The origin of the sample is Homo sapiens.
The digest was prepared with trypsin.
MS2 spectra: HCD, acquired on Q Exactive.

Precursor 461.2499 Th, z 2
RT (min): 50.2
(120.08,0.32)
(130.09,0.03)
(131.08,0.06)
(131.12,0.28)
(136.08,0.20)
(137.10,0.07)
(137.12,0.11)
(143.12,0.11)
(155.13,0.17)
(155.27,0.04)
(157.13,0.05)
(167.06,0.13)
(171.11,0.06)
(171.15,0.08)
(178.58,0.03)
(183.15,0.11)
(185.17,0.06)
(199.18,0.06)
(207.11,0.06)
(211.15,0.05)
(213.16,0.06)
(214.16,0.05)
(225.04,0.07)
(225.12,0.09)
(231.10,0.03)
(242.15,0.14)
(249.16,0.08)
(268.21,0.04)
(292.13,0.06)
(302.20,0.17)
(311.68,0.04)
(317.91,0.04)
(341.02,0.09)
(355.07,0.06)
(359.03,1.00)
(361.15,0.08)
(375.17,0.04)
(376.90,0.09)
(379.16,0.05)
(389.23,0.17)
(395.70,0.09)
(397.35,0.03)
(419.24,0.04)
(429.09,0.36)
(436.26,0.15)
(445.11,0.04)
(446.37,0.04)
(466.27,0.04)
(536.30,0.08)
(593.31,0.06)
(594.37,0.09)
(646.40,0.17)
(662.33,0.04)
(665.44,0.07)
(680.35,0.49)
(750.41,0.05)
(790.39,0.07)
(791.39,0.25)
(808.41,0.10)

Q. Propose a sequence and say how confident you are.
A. IQSGFSFK(+8) - 0.99

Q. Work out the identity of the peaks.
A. immonium F 120.08, y1-H2O 137.12, y1 155.13, b2-NH3 225.12, b2 242.15, int. SGF 292.13, y2 302.20, int. SGFS 379.16, y3 389.23, y7-H2O++ 395.70, y4 536.30, y5 593.31, y6-H2O 662.33, y6 680.35, y7-H2O 790.39, y7-NH3 791.39, y7 808.41

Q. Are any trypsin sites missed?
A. None.